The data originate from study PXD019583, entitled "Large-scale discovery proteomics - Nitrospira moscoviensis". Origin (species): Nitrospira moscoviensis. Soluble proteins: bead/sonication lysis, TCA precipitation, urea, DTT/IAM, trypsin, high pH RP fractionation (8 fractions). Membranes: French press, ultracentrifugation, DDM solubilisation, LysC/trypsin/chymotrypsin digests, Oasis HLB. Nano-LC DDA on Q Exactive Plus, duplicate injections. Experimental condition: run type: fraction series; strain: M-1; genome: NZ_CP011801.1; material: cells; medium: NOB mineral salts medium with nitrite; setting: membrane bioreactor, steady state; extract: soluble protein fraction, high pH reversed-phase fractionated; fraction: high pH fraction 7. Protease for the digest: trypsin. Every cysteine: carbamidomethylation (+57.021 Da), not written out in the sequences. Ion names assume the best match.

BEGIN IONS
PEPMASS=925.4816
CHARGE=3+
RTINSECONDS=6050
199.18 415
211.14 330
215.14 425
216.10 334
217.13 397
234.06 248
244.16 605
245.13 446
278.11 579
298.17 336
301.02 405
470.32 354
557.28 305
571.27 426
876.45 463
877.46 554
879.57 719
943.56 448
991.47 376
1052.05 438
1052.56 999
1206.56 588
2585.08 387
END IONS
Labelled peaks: y4(2+) = 244.16, y8 = 943.56, b9 = 876.45, b10 +D = 991.47, b12 +SQ = 1206.56
Suggested sequence: GLTGHPEAIDSQFTITYPM[+15.9949]VLNLLK - weak
Precursor neutral mass: 2773.423 Da